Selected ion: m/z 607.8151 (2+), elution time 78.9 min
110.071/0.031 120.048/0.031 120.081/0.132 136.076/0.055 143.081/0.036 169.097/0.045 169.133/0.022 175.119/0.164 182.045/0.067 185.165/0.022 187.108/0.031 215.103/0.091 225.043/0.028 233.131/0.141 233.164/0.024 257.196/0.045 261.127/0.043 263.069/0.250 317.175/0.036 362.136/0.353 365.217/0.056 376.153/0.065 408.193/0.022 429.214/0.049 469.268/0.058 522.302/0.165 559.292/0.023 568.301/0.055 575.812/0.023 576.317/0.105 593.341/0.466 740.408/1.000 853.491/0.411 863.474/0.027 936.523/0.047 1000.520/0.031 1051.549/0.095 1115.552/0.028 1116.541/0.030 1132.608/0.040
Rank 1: VDM[+15.9949]IFASFIR
Confidence: high, 99%
Other possibilities: -
Calculated mass: 1213.6165 Da
Cleavages seen: 7 of 9
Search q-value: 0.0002
Observed mass: 1213.616 Da
Fragment matches:
- imm. F, 120.081
- y1, 175.119
- a2, 187.108
- b2, 215.103
- internal M[+15.9949]I-CO, 233.131
- internal M[+15.9949]I, 261.127
- internal DM[+15.9949], 263.069
- b3, 362.136
- internal DM[+15.9949]I, 376.153
- internal M[+15.9949]IF, 408.193
- y4, 522.302
- precursor-CH4SO^2+, 575.812
- y5-NH3, 576.317
- y5, 593.341
- y6, 740.408
- y7, 853.491
- y8-CH4SO, 936.523
- y8, 1000.520
- y9-CH4SO, 1051.549
- y9, 1115.552

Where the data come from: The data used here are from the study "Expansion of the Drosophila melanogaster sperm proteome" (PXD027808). Sample: Drosophila melanogaster. Proteomic analysis of sperm isolated from seminal vesicles of Drosophila melanogaster males to expand the sperm proteome. Sperm came from 7-day-old virgin and mated males, about 300 males pooled per replicate, with two biological replicates per condition planned. Recorded for this sample: strain: w1118; material: sperm from seminal vesicles; time: 7 days old; medium: cornmeal medium. The digesting enzyme was trypsin. Note that the instrument was Q Exactive.